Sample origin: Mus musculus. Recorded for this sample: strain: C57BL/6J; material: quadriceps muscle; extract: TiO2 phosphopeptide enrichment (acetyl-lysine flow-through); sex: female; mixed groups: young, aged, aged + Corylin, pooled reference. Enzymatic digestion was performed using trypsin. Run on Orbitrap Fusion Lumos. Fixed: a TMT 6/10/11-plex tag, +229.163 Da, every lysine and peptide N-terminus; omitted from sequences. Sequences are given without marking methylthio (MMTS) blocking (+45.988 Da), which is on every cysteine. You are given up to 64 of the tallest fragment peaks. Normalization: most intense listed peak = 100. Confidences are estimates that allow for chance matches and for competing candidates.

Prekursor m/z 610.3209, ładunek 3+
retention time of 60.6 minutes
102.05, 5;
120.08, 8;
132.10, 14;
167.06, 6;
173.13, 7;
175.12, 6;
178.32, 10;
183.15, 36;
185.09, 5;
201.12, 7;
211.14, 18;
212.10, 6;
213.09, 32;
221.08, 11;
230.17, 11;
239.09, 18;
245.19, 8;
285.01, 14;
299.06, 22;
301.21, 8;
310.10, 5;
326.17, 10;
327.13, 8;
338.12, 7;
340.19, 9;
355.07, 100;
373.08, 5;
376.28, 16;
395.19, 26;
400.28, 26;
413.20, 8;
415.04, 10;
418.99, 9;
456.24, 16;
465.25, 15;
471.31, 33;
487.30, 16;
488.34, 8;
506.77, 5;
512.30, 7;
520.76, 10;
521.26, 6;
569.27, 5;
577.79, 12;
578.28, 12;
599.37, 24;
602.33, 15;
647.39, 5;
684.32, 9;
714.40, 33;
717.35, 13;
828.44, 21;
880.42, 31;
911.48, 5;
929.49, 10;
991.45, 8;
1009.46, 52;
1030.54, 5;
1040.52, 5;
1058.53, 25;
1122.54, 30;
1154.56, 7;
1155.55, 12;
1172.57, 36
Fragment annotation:
132.10  y1 +I
245.19  y2 +I
301.21  b1 +A
400.28  b2 +V
471.31  b3 +A
599.37  b4 +Q
714.40  b5 +D
828.44  b6 +N
929.49  b7 +T
1058.53  b8 +E
1172.57  b9 +N
911.48  b7-H2O
1040.52  b8-H2O
1154.56  b9-H2O
1155.55  b9-NH3
1030.54  a8
326.17  int(PDL)
327.13  int(NPD)
413.20  int(PDLS)
102.05  imm. E
230.17  tag ion
Best hit: AVAQDNTENPDLSII (99%)
Theoretical neutral mass: 1827.9417 Da
Explained intensity: 32%
Cleavages seen: 11 of 14
Protein: Calsequestrin-1 (Casq1, O09165)
Species: Mus musculus
Termini: one end was not made by the enzyme
Residues the ladder does not order: P10-S13